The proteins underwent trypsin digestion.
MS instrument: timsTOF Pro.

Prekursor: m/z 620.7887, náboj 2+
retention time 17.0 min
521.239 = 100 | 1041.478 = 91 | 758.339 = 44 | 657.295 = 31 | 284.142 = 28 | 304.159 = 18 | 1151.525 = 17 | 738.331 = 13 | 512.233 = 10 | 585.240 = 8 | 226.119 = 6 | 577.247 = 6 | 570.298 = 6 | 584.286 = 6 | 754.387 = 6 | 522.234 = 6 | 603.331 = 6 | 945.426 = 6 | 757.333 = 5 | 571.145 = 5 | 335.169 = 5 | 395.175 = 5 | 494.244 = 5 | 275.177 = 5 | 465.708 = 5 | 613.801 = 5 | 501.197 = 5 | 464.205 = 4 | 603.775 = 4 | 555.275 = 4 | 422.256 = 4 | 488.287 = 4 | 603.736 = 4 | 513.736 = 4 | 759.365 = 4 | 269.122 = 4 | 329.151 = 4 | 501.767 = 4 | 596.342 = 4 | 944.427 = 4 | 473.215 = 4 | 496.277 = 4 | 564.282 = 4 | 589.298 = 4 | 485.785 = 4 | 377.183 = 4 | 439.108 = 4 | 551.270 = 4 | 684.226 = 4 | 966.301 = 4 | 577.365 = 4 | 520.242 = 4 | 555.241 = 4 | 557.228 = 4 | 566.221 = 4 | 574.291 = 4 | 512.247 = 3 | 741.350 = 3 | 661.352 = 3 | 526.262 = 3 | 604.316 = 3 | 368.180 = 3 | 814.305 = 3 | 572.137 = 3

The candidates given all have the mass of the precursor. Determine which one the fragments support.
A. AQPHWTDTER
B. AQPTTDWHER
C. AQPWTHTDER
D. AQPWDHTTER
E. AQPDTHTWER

Final answer: C, AQPWTHTDER. A count of matched b and y ions gives 5 for A, 4 for B, 9 for C, 5 for D and 4 for E.

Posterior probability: 99%
What each peak is: 304.159 y2; 520.242 y4; 657.295 y5; 329.151 y5^2; 758.339 y6; 944.427 y7; 1041.478 y8; 521.239 y8^2; 584.286 b5; 464.205 y7-NH3^2; 512.233 y8-H2O^2; 1151.525 y9-H2O; 226.119 internal QP